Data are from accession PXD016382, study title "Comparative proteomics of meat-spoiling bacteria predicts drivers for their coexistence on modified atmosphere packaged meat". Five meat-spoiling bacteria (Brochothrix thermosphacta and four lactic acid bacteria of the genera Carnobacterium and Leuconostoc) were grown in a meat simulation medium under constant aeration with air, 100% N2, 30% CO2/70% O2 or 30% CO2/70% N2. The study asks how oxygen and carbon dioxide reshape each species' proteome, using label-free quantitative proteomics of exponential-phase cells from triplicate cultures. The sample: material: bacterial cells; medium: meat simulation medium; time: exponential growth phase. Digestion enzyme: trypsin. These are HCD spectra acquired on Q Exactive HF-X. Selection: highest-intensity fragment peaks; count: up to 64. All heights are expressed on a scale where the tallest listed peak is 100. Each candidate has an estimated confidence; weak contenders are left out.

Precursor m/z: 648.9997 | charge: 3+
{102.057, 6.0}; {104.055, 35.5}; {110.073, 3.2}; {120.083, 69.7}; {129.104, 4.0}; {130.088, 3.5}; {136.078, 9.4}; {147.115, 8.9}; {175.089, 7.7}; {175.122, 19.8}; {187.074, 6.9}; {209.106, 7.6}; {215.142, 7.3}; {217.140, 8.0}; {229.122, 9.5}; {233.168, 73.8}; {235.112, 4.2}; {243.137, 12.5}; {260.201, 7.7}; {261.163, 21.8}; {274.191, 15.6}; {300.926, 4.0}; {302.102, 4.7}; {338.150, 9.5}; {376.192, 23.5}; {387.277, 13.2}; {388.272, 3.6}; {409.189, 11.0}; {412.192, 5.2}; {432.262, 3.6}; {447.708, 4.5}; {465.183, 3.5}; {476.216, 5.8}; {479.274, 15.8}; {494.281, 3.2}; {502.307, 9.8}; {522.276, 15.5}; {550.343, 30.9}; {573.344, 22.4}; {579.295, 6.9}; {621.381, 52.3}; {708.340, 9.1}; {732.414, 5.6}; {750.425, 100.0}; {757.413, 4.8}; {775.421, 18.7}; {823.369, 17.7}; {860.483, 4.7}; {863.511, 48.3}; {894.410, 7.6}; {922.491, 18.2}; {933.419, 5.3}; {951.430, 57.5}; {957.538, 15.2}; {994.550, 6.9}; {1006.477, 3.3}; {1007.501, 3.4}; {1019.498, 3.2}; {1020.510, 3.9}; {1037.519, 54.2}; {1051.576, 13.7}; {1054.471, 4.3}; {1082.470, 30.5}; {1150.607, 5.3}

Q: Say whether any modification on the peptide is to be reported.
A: No reportable modification.

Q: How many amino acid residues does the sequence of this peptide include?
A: The peptide has 18 residues.

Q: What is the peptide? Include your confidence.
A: AHEALGEDAGMIEAYLVR (confidence 99%)

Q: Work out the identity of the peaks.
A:
* 102.057 = Imm-E
* 104.055 = Imm-M
* 110.073 = Imm-H
* 136.078 = Imm-Y
* 175.122 = y1
* 187.074 = int GE
* 209.106 = b2
* 215.142 = int IE-CO
* 235.112 = int AY
* 243.137 = int IE
* 274.191 = y2
* 302.102 = int GED
* 338.150 = b3
* 387.277 = y3
* 409.189 = b4
* 412.192 = b8²⁺
* 432.262 = y7²⁺
* 447.708 = b9²⁺
* 476.216 = b10²⁺
* 494.281 = a5
* 522.276 = b5
* 550.343 = y4
* 579.295 = b6
* 621.381 = y5
* 708.340 = b7
* 732.414 = y6-H2O
* 750.425 = y6
* 823.369 = b8
* 863.511 = y7
* 894.410 = b9
* 933.419 = b10-H2O
* 951.430 = b10
* 994.550 = y8
* 1051.576 = y9
* 1054.471 = a11
* 1082.470 = b11

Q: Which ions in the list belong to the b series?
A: b2, b3, b4, b5, b6, b7, b8, b9, b10 and b11.

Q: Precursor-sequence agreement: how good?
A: The error is +18.6 ppm relative to the theoretical m/z of 648.9876.

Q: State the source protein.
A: DNA-binding protein (BTBSAS_100025, A0A291BV87, Brochothrix thermosphacta), residues 224 to 241.